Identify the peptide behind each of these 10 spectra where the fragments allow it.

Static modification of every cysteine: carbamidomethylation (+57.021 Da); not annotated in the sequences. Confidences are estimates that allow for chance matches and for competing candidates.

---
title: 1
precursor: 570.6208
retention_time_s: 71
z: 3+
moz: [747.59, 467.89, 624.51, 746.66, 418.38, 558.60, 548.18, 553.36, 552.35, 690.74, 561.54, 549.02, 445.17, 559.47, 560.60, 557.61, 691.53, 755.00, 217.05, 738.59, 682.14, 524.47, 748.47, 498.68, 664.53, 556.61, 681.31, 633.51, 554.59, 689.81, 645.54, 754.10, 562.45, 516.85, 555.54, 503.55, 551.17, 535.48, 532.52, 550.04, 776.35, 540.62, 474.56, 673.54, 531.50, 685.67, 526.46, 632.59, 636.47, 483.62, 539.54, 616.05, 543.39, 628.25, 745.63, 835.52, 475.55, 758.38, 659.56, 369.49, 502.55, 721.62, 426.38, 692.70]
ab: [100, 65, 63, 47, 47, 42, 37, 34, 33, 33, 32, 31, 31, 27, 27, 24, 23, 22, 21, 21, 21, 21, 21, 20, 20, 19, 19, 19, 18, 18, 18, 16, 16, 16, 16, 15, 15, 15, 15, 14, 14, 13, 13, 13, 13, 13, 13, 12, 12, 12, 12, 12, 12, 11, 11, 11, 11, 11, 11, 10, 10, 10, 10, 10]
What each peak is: 835.52 = y7, 418.38 = y7²⁺, 467.89 = y8²⁺, 524.47 = y9²⁺, 633.51 = y10²⁺, 690.74 = y11²⁺, 747.59 = y12²⁺, 217.05 = b2, 445.17 = b4, 776.35 = b6
Candidate sequences: {"SELDW(diox)LVPHQANLR": 0.90}
Modified residues: dioxidation on W5 | Molecular formula: C75H116N22O24 | Intensity explained: 26% | Backbone bonds with an ion: 6 of 13 | Order not shown by the fragments: S1-E2, P8-R14

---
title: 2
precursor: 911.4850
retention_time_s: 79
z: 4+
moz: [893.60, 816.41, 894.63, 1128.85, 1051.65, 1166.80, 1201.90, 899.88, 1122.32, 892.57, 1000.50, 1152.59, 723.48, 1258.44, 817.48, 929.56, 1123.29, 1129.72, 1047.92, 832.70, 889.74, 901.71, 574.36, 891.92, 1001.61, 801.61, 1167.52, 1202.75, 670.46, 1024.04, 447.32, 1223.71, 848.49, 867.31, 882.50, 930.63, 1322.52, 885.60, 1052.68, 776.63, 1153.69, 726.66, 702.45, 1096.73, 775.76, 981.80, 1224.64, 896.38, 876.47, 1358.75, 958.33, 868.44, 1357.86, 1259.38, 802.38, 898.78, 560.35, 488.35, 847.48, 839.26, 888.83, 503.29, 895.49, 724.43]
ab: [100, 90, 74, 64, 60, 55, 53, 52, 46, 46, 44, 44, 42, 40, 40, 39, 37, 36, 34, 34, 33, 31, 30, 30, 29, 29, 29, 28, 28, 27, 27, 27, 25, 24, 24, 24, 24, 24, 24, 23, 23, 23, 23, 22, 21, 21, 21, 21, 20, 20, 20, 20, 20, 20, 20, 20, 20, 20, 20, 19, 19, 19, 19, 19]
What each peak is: 503.29 = y5, 574.36 = y6, 702.45 = y7, 816.41 = y8, 929.56 = y9, 1000.50 = y10, 1096.73 = y21²⁺, 1166.80 = b12, 726.66 = b15²⁺, 832.70 = b17²⁺, 1051.65 = b21²⁺, 1201.90 = b24²⁺, 801.61 = b24³⁺, 1258.44 = b25²⁺, 839.26 = b25³⁺, 1322.52 = b26²⁺, 1357.86 = b27²⁺, 1024.04 = b30³⁺, 1047.92 = b31³⁺, 1223.71 = y12-H2O, 888.83 = y26³⁺ or b18²⁺, 817.48 = y8 13C, 930.63 = y9 13C, 1001.61 = y10 13C, 1224.64 = y12-H2O 13C
Candidate sequences: {"VAGEALSRPVVSDGIVLIHTSN(deam)GQLQALNQADGAIK": 0.75, "VAGEALSRPVVSDGIVLIHTSNGQ(deam)LQALNQADGAIK": 0.10, "something else": 0.15}

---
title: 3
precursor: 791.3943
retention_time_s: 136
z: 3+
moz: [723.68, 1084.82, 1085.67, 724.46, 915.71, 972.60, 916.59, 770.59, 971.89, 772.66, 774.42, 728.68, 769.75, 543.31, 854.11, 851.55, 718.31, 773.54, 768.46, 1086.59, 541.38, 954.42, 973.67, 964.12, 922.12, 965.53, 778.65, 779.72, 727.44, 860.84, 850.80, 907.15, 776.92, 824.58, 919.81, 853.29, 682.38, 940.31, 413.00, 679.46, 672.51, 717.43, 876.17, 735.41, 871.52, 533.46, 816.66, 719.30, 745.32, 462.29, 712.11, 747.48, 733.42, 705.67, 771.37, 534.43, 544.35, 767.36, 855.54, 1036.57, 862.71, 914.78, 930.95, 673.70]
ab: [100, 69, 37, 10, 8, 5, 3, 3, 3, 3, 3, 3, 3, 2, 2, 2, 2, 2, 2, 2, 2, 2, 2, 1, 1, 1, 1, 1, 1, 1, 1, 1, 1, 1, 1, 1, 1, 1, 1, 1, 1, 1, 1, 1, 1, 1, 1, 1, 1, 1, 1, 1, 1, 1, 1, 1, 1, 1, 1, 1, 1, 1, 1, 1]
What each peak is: 915.71 = y17²⁺, 971.89 = y18²⁺, 1084.82 = y20²⁺, 723.68 = y20³⁺, 772.66 = y21³⁺, 543.31 = b5, 544.35 = b5 13C
Candidate sequences: {"GM(ox)PQIEVTFDIDADGILHVSAK": 0.85, "something else": 0.15}
Modified residues: oxidation on M2 | Molecular formula: C104H166N26O35S | Intensity explained: 58% | Backbone bonds with an ion: 4 of 21 | Order not shown by the fragments: P3-Q4, E6-K22

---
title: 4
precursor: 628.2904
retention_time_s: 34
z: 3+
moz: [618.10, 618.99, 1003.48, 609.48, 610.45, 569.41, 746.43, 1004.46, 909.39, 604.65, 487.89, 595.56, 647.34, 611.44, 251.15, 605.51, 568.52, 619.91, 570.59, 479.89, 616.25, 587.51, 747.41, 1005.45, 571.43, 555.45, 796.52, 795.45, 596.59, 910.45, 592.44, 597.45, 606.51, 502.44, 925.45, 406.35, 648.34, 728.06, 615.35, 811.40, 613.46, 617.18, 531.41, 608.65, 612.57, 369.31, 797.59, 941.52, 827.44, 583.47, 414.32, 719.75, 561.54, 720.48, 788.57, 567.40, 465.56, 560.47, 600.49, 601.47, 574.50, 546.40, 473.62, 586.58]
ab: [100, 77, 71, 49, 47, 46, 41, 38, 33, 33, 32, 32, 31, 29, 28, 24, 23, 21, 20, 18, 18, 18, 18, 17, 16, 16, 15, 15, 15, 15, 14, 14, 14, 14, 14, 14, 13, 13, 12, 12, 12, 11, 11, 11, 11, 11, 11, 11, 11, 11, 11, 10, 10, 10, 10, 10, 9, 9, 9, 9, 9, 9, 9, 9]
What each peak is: 546.40 = y5, 647.34 = y6, 746.43 = y7, 909.39 = y8, 796.52 = y14²⁺, 827.44 = b8, 414.32 = b8²⁺, 487.89 = b9²⁺, 569.41 = b10²⁺, 648.34 = y6 13C, 747.41 = y7 13C, 910.45 = y8 13C
Candidate sequences: {"YGAH(ox)GTSHFYVTQEAAK": 0.40, "YGAHGTSH(ox)FYVTQEAAK": 0.30, "something else": 0.30}

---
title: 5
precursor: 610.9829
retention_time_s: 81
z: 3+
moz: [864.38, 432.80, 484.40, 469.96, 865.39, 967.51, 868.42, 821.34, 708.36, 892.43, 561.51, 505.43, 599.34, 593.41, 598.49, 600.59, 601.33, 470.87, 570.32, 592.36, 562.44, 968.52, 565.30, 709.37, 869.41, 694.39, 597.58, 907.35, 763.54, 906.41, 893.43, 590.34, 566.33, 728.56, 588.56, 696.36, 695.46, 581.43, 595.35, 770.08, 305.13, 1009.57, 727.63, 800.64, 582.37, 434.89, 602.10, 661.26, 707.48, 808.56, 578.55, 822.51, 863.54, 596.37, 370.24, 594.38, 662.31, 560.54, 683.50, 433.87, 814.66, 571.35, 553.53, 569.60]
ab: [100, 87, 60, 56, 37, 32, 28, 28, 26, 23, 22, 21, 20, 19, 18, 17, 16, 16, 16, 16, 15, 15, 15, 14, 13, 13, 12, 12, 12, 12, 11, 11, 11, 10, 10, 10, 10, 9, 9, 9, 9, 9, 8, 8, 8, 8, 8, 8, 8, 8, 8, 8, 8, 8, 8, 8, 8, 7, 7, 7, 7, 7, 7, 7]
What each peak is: 565.30 = y5, 696.36 = y6, 864.38 = y8, 432.80 = y8²⁺, 570.32 = b6, 683.50 = b7, 868.42 = b9, 434.89 = b9²⁺, 967.51 = b10, 484.40 = b10²⁺, 707.48 = b14²⁺, 814.66 = b16²⁺, 571.35 = b6 13C, 865.39 = y8 13C, 869.41 = b9 13C, 968.52 = b10 13C
Candidate sequences: {"AAADLQLQGVPAMFVN(deam)GK": 0.85, "something else": 0.15}
Modified residues: deamidation on N16 | Molecular formula: C81H131N21O25S | Intensity explained: 42% | Backbone bonds with an ion: 8 of 17 | Order not shown by the fragments: A1-Q6, Q8-G9, P11-A12, V15-N16, G17-K18

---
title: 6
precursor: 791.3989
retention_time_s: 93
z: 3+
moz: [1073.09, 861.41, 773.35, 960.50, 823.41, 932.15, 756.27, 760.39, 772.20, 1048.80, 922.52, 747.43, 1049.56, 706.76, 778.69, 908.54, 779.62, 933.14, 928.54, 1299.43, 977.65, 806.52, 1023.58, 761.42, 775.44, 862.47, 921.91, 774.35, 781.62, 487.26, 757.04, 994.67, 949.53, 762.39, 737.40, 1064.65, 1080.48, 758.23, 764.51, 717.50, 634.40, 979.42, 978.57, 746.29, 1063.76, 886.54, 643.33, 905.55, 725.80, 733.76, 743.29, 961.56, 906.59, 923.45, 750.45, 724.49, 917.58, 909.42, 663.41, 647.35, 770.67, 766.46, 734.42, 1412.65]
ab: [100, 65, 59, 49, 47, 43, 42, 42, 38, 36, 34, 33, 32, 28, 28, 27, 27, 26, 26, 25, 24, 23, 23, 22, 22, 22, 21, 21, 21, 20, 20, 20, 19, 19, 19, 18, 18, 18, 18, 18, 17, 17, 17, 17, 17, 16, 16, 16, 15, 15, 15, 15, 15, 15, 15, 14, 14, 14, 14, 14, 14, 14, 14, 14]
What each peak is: 760.39 = y6, 861.41 = y7, 960.50 = y8, 725.80 = y12²⁺, 775.44 = y13²⁺, 1023.58 = y18²⁺, 1073.09 = y19²⁺, 724.49 = b7, 823.41 = b8, 922.52 = b9, 1412.65 = b13, 706.76 = b13²⁺, 756.27 = b14²⁺, 928.54 = b17²⁺, 747.43 = b14-H2O²⁺, 761.42 = y6 13C, 862.47 = y7 13C, 923.45 = b9 13C, 961.56 = y8 13C
Candidate sequences: {"NIVNDPAVVFDDIVTNEQ(deam)IQK": 0.35, "NIVNDPAVVFDDIVTNEQIQ(deam)K": 0.35, "NIVNDPAVVFDDIVTN(deam)EQIQK": 0.20}

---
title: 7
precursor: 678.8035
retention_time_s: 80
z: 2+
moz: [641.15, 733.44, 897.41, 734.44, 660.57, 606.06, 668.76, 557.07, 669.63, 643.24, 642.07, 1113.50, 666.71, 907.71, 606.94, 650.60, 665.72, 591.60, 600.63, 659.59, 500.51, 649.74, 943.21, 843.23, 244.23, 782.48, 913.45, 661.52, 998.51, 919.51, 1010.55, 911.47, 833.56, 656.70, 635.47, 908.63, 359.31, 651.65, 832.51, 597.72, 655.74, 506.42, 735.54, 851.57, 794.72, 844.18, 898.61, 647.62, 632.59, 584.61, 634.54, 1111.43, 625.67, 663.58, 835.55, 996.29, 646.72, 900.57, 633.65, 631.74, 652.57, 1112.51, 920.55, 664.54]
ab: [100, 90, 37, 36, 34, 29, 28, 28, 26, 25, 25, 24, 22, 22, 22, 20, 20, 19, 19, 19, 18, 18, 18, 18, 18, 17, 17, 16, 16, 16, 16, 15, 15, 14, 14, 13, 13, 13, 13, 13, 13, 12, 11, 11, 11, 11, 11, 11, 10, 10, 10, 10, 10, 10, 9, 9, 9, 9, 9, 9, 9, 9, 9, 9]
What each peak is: 244.23 = y2, 359.31 = y3, 506.42 = y4, 635.47 = y5, 782.48 = y6, 897.41 = y7, 1010.55 = y8, 650.60 = y10²⁺, 851.57 = b7, 998.51 = b8, 1113.50 = b9, 898.61 = y7 13C
Candidate sequences: {"GSW(ox)LDFEFDPK": 0.90}
Modified residues: oxidation on W3 | Molecular formula: C64H85N13O20 | Intensity explained: 17% | Backbone bonds with an ion: 8 of 10 | Order not shown by the fragments: S2-W3, P10-K11

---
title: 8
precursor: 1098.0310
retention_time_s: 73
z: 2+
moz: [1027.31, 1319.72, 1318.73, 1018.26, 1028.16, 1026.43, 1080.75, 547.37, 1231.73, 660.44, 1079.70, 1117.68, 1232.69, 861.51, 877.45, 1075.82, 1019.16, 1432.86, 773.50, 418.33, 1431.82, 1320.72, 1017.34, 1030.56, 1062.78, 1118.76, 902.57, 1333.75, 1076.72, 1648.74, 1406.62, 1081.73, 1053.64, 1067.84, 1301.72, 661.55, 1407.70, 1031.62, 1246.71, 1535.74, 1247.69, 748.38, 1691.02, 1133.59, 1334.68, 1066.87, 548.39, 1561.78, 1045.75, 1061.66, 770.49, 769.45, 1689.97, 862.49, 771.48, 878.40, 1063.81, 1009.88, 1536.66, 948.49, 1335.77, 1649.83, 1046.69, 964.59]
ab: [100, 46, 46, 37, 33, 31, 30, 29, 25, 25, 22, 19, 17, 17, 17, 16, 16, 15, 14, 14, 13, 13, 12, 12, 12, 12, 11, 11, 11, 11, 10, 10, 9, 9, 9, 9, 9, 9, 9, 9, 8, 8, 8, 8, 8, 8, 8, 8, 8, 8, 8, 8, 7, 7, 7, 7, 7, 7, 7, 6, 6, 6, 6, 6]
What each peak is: 418.33 = y4, 547.37 = y5, 660.44 = y6, 773.50 = y7, 902.57 = y8, 1030.56 = y9, 1117.68 = y10, 1231.73 = y11, 1318.73 = y12, 1431.82 = y13, 1689.97 = y15, 1027.31 = y18²⁺, 1062.78 = y19²⁺, 877.45 = b8, 964.59 = b9, 1535.74 = b14, 1648.74 = b15, 1301.72 = y12-NH3, 1018.26 = y18-H2O²⁺, 1053.64 = y19-H2O²⁺, 548.39 = y5 13C, 661.55 = y6 13C, 878.40 = b8 13C, 1031.62 = y9 13C, 1118.76 = y10 13C, 1232.69 = y11 13C, 1319.72 = y12 13C, 1536.66 = b14 13C, 1649.83 = b15 13C, 1691.02 = y15 13C
Candidate sequences: {"AAP(ox)SYEELSNSQELLETGIK": 0.70, "something else": 0.30}

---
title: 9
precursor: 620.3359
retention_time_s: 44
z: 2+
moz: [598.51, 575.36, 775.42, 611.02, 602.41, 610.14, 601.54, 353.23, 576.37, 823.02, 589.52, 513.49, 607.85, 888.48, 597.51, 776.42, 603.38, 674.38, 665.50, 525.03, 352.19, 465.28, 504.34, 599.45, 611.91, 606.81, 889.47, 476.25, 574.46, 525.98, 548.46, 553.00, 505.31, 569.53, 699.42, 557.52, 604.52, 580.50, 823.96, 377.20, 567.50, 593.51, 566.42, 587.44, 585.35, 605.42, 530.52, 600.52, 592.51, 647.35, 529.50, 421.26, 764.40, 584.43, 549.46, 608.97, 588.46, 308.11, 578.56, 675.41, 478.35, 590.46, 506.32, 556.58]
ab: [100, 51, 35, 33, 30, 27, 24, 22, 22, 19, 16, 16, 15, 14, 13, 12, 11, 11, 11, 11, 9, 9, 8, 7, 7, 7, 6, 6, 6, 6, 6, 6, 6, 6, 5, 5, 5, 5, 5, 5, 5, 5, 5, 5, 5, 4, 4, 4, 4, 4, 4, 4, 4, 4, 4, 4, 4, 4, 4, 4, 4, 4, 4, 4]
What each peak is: 377.20 = y3, 476.25 = y4, 575.36 = y5, 674.38 = y6, 775.42 = y7, 888.48 = y8, 513.49 = y9²⁺, 352.19 = b3, 465.28 = b4, 566.42 = b5, 665.50 = b6, 764.40 = b7, 504.34 = y9-H2O²⁺, 647.35 = b6-H2O, 611.02 = p-H2O²⁺, 576.37 = y5 13C, 675.41 = y6 13C, 776.42 = y7 13C, 889.47 = y8 13C
Candidate sequences: {"(+26)-TSHITVVVSDR": 0.70, "something else": 0.30}

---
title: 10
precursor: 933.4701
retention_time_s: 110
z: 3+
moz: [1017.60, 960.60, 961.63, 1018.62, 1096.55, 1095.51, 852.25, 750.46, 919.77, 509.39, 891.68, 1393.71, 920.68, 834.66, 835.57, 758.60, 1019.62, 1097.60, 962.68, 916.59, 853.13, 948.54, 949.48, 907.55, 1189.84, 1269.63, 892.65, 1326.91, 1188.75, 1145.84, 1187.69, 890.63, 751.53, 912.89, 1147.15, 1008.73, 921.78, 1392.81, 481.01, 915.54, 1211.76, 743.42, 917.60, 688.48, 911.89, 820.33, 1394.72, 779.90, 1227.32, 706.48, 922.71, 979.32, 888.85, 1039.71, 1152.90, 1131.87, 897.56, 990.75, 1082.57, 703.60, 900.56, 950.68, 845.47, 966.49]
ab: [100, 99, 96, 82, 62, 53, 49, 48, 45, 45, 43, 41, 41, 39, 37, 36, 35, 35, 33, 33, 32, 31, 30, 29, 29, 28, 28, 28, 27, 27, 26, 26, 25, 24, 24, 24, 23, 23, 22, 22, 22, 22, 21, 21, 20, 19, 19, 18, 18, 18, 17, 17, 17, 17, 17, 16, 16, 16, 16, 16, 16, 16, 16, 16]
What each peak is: 509.39 = y4, 750.46 = y7, 960.60 = y9, 481.01 = y9²⁺, 1017.60 = y10, 1187.69 = y12, 703.60 = y14²⁺, 852.25 = y17²⁺, 1082.57 = y20²⁺, 820.33 = b6, 948.54 = b7, 1095.51 = b8, 1392.81 = b11, 834.66 = b14²⁺, 919.77 = b16²⁺, 1147.15 = y21-H2O²⁺, 1211.76 = y22-H2O²⁺, 751.53 = y7 13C, 1018.62 = y10 13C
Candidate sequences: {"LM(ox)PEFWQFPTVSMGLGPIGAIYQAK with an M+1 precursor": 0.75, "LM(ox)PEFWQ(deam)FPTVSMGLGPIGAIYQAK": 0.10, "something else": 0.15}

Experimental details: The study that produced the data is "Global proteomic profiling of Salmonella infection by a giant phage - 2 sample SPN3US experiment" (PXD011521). The study profiles the proteome of Salmonella enterica serovar Typhimurium cells infected with the giant phage SPN3US. It compares them with an uninfected culture at 20 minutes post infection. Each sample's gel lane was cut into six slices that were analysed separately. The peptides result from digestion with trypsin. For these measurements the instrument was LTQ Orbitrap Velos. Fragment masses are of low resolution, good to about 0.5 m/z.